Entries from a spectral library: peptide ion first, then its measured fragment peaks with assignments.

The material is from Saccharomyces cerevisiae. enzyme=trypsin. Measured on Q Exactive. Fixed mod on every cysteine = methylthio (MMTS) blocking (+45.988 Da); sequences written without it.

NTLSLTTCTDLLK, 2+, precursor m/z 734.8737
(110.071,9)  (120.080,100)  (129.065,6)  (129.102,30)(y1-H2O)
(130.086,9)(y1-NH3)  (136.075,48)  (143.081,6)  (147.112,24)(y1)
(157.133,8)  (171.076,9)  (173.128,11)  (175.118,29)
(183.112,7)  (185.164,7)  (187.143,8)  (188.102,11)(a2)
(197.128,8)  (198.087,17)(b2-H2O)  (199.107,7)  (199.180,95)
(201.122,25)  (215.138,18)  (216.097,45)(b2)  (219.113,7)
(226.118,7)  (227.175,67)  (233.164,8)  (254.149,17)
(260.194,6)(y2)  (261.156,23)  (280.165,6)  (311.169,8)(b3-H2O)
(329.180,10)(b3)  (330.181,38)  (340.258,7)  (342.201,6)(internal-DLL)
(348.190,27)  (360.226,6)  (373.282,7)(y3)  (380.193,6)
(398.204,9)(b4-H2O)  (511.249,8)  (532.271,7)  (603.249,6)
(633.319,30)  (659.344,22)  (688.397,6)  (717.427,8)
(732.385,10)  (816.895,10)  (830.494,9)  (839.405,9)(y7)
(845.460,22)  (874.412,26)  (875.427,6)  (930.948,31)
(940.446,33)(y8)  (967.554,9)  (987.487,31)  (1008.534,33)
(1053.518,8)(y9)  (1122.575,8)  (1140.560,37)(y10)  (1253.622,17)
Confidence in the match: firm, 99%

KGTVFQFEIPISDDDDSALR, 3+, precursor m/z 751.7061
(159.091,4)  (171.112,3)  (175.118,14)(y1)  (183.148,48)(internal-IP-CO)
(187.106,3)  (187.143,9)  (199.107,3)  (211.143,21)(internal-IP)
(215.138,4)  (227.102,3)  (240.134,3)  (276.133,5)(internal-FQ)
(277.117,6)(internal-FE)  (278.113,3)  (284.123,3)  (288.200,3)(y2)
(298.174,3)(internal-PIS)  (303.212,13)  (344.089,17)  (380.193,4)
(412.115,3)  (416.296,13)  (429.178,6)  (446.270,20)(y4)
(457.172,13)  (495.828,4)  (499.145,3)  (526.191,3)
(545.340,19)  (561.294,11)(y5)  (602.276,12)(y11^2)  (661.370,18)(b6)
(662.360,3)  (676.324,15)(y6)  (729.348,3)  (731.419,27)
(742.872,3)  (771.328,18)  (772.343,5)  (791.350,14)(y7)
(792.367,4)  (808.436,18)(b7)  (844.499,9)  (845.517,4)
(893.596,4)  (906.374,21)(y8)  (937.469,52)(b8)  (958.554,5)
(991.633,4)  (993.406,100)(y9)  (1023.575,3)  (1045.577,11)
(1050.559,49)(b9)  (1052.534,11)  (1106.503,21)(y10)  (1203.543,62)(y11)
Confidence in the match: firm, 99%

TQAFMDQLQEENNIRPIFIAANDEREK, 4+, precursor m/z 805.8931
(230.113,91)(b2)  (232.942,21)  (234.937,7)  (242.150,7)
(244.092,24)  (251.121,7)  (301.150,60)(b3)  (308.922,21)
(310.917,23)  (330.906,8)  (332.901,14)  (348.917,25)
(349.917,32)  (350.913,35)  (368.923,8)  (375.132,8)(internal-MDQ)
(443.910,13)  (444.904,21)  (466.728,7)(y8^2)  (490.891,8)
(536.900,20)  (537.900,45)  (538.895,74)  (539.330,18)
(539.896,100)  (540.891,47)  (558.880,58)  (559.882,82)
(560.878,70)  (561.297,25)(y4)  (698.325,15)  (722.329,17)
(723.333,19)  (724.333,21)  (779.924,7)(y13^2)  (780.421,12)(y13^2 13C)
(784.362,8)  (790.362,15)(y6)  (837.424,7)  (861.403,21)(y7)
(893.449,21)  (894.441,26)  (932.438,28)(y8)  (950.505,7)(y16^2)
(1008.469,7)  (1009.469,16)  (1015.027,26)(y17^2)  (1060.586,23)
(1070.529,8)(y18-H2O^2)  (1079.548,22)(y18^2)  (1080.049,40)(y18^2 13C)  (1135.065,18)(y19-NH3^2)
(1138.511,16)  (1143.575,36)(y19^2)  (1192.103,13)  (1200.113,17)(y20^2)
(1225.517,24)  (1226.556,7)  (1264.654,7)  (1281.555,23)
(1282.561,67)  (1322.163,14)  (1395.647,39)  (1402.724,13)(y12)
Confidence in the match: good, 90%

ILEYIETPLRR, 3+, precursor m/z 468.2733
(110.072,4)  (112.087,3)(immonium R-NH3)  (120.081,7)  (129.102,8)
(136.076,10)(immonium Y)  (143.118,5)  (147.112,3)  (157.097,5)
(167.081,4)  (171.112,4)  (173.128,10)  (175.119,19)(y1)
(185.091,3)  (185.164,7)  (197.164,7)  (199.108,4)
(199.180,87)(a2)  (201.123,4)  (213.158,3)  (215.138,4)
(225.159,30)  (227.102,4)  (227.175,50)(b2)  (243.133,7)
(249.159,3)  (253.228,3)  (265.118,4)  (267.243,7)
(270.180,8)  (272.135,3)  (274.118,3)  (281.221,3)
(284.196,6)  (288.203,3)  (289.162,3)  (293.112,4)
(295.237,7)  (321.705,4)(y5^2)  (333.188,3)  (338.243,26)
(340.188,3)  (402.245,14)  (441.189,6)  (442.769,4)(y7^2)
(450.193,3)  (476.708,3)  (515.330,7)  (524.300,11)(y8^2)
(541.355,3)(y4)  (553.271,11)  (579.817,6)(y9-H2O^2)  (588.820,26)(y9^2)
(600.373,4)  (602.360,14)  (610.292,61)  (625.377,4)(y5-NH3)
(633.305,4)  (645.363,14)(y10^2)  (668.344,3)  (709.361,100)
(754.417,5)(y6-NH3)  (781.425,4)  (822.445,16)  (970.409,3)
Confidence in the match: firm, 99%